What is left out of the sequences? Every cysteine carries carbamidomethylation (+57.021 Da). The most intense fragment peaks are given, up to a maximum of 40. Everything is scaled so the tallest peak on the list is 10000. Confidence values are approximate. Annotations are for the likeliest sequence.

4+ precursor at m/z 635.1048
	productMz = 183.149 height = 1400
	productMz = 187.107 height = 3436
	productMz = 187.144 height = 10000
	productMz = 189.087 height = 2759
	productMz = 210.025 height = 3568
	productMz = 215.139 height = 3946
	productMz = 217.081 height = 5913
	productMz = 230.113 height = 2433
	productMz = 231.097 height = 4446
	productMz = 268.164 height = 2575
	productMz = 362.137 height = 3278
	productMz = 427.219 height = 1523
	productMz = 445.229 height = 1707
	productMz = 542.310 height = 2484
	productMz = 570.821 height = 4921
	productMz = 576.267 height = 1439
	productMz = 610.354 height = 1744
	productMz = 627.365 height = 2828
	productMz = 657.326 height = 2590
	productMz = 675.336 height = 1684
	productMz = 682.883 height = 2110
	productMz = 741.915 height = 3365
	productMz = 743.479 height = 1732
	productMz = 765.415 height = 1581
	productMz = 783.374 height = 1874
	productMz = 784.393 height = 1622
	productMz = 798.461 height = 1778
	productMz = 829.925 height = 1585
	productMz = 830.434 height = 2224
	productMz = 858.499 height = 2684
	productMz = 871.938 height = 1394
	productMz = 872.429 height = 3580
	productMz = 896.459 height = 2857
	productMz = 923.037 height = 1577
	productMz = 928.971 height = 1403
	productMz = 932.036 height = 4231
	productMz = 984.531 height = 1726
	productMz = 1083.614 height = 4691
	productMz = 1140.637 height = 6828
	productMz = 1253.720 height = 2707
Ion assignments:
187.144 a2
215.139 b2
230.113 internal TQ
231.097 internal TE
268.164 internal PGI
362.137 internal TEM
427.219 b4-H2O
445.229 b4
542.310 y9^2
570.821 y10^2
576.267 b5
610.354 internal PGILTQ
627.365 y11^2
657.326 b6-H2O
675.336 b6
682.883 y12-NH3^2
741.915 y13^2
743.479 y6
798.461 y14^2
858.499 y7
923.037 y17-H2O^2
932.036 y17^2
1083.614 y9
1140.637 y10
1253.720 y11
ID: TITEMVPGILTQLGPQDINQLKK
Confidence in the match: very high, 99%
PTMs: none | Molecular formula: C112H193N29O35S | Calculated mass: 2536.3935 Da | Precursor mass error: -1.3 ppm | Bond coverage: 11 of 22 | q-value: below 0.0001 | From protein: Transcription factor BTF3 (bic, Q9U9Q7) | Protein's organism: Drosophila melanogaster | Precursor neutral mass: 2536.390 Da

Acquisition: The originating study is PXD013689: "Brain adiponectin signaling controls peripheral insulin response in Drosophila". Species: Drosophila melanogaster. Co-immunoprecipitation mass spectrometry was used to find endogenous interactors of the Drosophila adiponectin receptor (AdipoR). Myc-tagged AdipoR was pulled down with anti-Myc beads from larvae that express it ubiquitously. Wild-type larvae and larvae expressing an unrelated Myc-tagged seven-pass membrane protein (Smo-myc) served as negative controls, and co-expression with human adiponectin served as a positive control, each in triplicate. Recorded for this sample: material: whole larvae lysate; extract: anti-Myc immunoprecipitation. The proteins underwent trypsin digestion. Which instrument? Q Exactive.